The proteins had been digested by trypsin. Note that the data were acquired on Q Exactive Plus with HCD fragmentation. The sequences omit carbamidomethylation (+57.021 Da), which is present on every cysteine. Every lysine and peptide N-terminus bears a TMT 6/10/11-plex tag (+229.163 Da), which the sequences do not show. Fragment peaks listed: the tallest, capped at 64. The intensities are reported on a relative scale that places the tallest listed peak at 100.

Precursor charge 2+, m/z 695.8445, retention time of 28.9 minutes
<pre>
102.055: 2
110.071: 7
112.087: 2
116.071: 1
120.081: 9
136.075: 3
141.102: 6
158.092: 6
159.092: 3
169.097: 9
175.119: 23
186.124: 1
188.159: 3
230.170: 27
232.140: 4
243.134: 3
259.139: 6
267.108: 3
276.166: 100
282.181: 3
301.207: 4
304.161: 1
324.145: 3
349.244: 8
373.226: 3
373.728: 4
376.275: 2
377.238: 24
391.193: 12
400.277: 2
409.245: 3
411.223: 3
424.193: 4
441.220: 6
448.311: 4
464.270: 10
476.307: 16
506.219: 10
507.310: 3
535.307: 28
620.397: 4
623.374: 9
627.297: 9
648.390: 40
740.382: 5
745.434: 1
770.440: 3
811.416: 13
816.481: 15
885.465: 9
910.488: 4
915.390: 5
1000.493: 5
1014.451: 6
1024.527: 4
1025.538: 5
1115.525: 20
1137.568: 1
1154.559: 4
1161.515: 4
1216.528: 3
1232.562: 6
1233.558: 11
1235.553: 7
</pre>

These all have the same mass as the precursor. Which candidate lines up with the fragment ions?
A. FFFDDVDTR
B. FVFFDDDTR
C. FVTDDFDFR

The peptide is FVFFDDDTR (B). Count the b and y ions that match: 7 for A, 13 for B and 5 for C.

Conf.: 0.99
Identified fragments:
- 175.12: y(1)
- 276.17: y(2)
- 391.19: y(3)
- 506.22: y(4)
- 915.39: y(7)
- 1014.45: y(8)
- 377.24: b(1)
- 476.31: b(2)
- 623.37: b(3)
- 770.44: b(4)
- 885.47: b(5)
- 1000.49: b(6)
- 1115.53: b(7)
- 158.09: y(1)-NH3
- 259.14: y(2)-NH3
- 349.24: a(1)
- 448.31: a(2)
- 112.09: immonium R-NH3
- 120.08: immonium F
- 230.17: intact tag
Apparently also in the isolation window: AYALPALENVALWHER, 3+, precursor 694.71. Ions: y(2) 304.16, y(3) 441.22, b(2) 464.27, b(3) 535.31, y(4) 627.30, b(4) 648.39, y(5) 740.38, y(6) 811.42, b(6) 816.48, y(7) 910.49, y(8) 1024.53